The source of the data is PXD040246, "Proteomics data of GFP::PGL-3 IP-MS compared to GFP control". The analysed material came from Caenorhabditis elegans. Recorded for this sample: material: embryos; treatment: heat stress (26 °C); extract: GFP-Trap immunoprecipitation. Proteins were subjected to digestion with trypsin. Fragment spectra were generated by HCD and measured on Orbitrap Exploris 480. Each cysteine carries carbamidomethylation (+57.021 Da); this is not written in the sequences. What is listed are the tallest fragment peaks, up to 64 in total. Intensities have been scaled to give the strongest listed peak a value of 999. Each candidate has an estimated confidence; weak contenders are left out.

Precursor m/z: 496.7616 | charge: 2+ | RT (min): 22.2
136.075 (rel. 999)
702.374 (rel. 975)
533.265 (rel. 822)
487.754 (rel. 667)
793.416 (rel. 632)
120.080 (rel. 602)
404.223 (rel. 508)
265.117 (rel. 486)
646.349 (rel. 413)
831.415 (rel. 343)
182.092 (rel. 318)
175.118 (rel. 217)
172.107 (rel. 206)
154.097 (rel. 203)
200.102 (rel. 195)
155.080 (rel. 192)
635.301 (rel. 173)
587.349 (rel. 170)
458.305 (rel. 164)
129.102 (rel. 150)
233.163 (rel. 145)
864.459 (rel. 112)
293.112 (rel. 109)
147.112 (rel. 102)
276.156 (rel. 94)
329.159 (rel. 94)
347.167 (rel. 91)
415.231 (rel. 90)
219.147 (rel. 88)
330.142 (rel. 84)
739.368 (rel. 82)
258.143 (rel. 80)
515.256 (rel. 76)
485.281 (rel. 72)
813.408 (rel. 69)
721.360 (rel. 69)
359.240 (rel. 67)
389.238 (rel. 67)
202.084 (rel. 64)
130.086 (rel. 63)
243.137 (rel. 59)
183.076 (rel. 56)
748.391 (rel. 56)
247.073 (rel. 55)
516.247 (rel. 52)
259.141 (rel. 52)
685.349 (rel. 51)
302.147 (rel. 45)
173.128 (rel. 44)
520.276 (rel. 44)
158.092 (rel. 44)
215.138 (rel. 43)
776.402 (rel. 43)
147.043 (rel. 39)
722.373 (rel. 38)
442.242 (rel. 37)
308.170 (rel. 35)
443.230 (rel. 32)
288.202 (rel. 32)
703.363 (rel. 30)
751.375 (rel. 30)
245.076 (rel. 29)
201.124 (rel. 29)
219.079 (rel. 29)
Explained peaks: 175.12: y1; 404.22: y4; 533.27: y5; 646.35: y6; 793.42: y7; 864.46: y8; 200.10: b2; 347.17: b3; 158.09: y1-NH3; 259.14: y2-NH3; 515.26: y5-H2O; 182.09: b2-H2O; 183.08: b2-NH3; 329.16: b3-H2O; 330.14: b3-NH3; 442.24: b4-H2O; 443.23: b4-NH3; 172.11: a2; 487.75: prec-H2O++; 120.08: immonium F
Best candidate: QAFIEGATR
Confidence: almost certain
Mass error: -0.0 ppm
Intensity explained: 47%
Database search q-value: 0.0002
Source protein: MIF4G domain-containing protein (ifg-1, A0A486WX07)
Location: 1027-1035
Species: Caenorhabditis elegans
Precursor neutral mass: 991.509 Da
Stretches of unproven order: G6-T8